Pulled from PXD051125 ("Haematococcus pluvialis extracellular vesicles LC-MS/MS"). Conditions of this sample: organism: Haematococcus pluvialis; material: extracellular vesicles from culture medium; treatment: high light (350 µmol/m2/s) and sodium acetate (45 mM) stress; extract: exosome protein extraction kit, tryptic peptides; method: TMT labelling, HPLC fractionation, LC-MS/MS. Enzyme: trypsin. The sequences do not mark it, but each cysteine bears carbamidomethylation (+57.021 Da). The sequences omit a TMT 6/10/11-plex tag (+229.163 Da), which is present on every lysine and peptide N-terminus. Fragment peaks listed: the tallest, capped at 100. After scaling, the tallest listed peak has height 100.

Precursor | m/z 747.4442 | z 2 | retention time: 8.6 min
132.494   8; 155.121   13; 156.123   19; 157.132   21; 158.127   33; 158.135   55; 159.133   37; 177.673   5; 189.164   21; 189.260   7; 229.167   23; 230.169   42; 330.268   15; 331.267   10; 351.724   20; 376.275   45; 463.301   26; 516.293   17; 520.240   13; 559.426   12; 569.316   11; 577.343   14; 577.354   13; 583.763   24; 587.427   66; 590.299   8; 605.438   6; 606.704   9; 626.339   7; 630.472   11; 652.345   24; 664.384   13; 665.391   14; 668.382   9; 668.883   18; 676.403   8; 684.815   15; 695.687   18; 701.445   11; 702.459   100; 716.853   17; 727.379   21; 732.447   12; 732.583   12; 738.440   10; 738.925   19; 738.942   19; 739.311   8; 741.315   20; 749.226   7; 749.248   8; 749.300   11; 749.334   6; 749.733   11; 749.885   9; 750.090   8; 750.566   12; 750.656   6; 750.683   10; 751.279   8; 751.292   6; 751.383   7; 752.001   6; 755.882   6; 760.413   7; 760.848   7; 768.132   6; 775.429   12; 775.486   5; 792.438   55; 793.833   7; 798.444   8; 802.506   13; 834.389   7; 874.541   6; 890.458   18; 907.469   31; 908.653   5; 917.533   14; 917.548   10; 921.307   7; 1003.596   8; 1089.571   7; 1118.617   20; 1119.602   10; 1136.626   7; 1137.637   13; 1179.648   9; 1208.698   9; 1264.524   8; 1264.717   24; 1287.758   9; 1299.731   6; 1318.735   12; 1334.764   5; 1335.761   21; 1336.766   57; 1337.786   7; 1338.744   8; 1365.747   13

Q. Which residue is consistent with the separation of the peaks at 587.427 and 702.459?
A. The spacing of 115.032 matches aspartate (D), whose residue mass is 115.027.

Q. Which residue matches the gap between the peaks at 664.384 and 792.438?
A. Taking the difference yields 128.054, in agreement with glutamine (Q), residue mass 128.059.

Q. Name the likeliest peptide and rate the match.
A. KDQSNSK
Reliability: secure, 98%

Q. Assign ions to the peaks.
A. 376.28 y1; 463.30 y2; 577.35 y3; 664.38 y4; 792.44 y5; 907.47 y6; 587.43 b1; 702.46 b2; 917.55 b4; 516.29 b5²⁺; 1118.62 b6; 775.43 y5-NH3; 890.46 y6-NH3; 559.43 a1; 802.51 a3; 738.44 prec-H2O²⁺; 738.94 prec-NH3²⁺; 230.17 intact tag

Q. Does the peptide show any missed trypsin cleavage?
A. Cleavage did not occur after K1; the total is 1.

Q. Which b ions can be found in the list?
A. b1, b2, b4, b5 and b6.